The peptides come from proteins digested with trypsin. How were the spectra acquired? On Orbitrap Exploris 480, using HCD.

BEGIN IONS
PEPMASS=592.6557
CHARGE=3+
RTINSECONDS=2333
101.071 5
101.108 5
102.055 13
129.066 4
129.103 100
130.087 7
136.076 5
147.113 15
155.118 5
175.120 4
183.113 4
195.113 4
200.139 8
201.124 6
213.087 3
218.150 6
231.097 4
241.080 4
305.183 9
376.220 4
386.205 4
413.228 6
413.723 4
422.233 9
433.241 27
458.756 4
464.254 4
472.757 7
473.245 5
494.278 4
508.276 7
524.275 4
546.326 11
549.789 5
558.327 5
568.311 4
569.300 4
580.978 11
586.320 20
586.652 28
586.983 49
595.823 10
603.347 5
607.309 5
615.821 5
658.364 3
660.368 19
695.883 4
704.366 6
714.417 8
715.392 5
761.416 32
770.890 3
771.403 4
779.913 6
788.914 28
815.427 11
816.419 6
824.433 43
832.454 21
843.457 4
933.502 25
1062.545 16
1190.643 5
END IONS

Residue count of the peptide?
Its length is 18 residues.

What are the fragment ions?
- y1, 147.113
- y2, 218.150
- y3, 305.183
- y4, 376.220
- y5, 433.241
- y6, 546.326
- y7, 660.368
- y8, 761.416
- y9, 832.454
- y10, 933.502
- y11, 1062.545
- y12, 1190.643
- y12(2+), 595.823
- y14(2+), 695.883
- y16(2+), 788.914
- y17(2+), 824.433
- b2, 200.139
- b4, 386.205
- b6, 586.320
- b7, 714.417
- b8, 843.457
- b8(2+), 422.233
- b9(2+), 472.757
- b10(2+), 508.276
- b12(2+), 615.821
- b16(2+), 779.913
- b17(2+), 815.427
- y1-H2O, 129.103
- y1-NH3, 130.087
- y2-NH3, 201.124
- b2-NH3, 183.113
- b6-H2O, 568.311
- b6-NH3, 569.300
- b8-H2O(2+), 413.228
- b8-NH3(2+), 413.723
- b11-H2O(2+), 549.789
- b12-NH3(2+), 607.309
- b16-NH3(2+), 771.403
- a1, 101.108
- a6, 558.327
- precursor-H2O(3+), 586.652
- precursor-NH3(3+), 586.983
- int AG-CO, 101.071
- int AG, 129.066
- int ET-H2O, 213.087
- int ET, 231.097
- E immonium, 102.055

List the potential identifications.
KAGESIKETATNIGASAK
Match probability: 99%
Next best: none